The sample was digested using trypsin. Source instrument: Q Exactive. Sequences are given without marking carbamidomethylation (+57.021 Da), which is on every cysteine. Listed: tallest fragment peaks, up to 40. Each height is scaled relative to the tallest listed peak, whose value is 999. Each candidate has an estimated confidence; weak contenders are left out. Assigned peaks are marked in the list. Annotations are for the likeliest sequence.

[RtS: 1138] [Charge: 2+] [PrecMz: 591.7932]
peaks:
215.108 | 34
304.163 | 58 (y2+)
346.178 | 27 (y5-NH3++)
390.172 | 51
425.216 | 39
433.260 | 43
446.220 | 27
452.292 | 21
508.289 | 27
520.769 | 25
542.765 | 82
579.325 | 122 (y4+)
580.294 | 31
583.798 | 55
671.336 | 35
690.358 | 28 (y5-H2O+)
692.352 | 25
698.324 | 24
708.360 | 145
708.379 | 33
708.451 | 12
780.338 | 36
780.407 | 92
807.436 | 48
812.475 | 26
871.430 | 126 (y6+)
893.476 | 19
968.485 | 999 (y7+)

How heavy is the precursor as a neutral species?
1181.572 Da, where the mass equals 2 times (m/z − 1.00728).

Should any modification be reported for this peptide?
No, none.

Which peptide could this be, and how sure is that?
VDPYEFKER
Posterior probability: 0.99

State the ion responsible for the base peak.
At m/z 968.485 the ion is y7+, which denotes the last 7 residues (PYEFKER), charge 1+.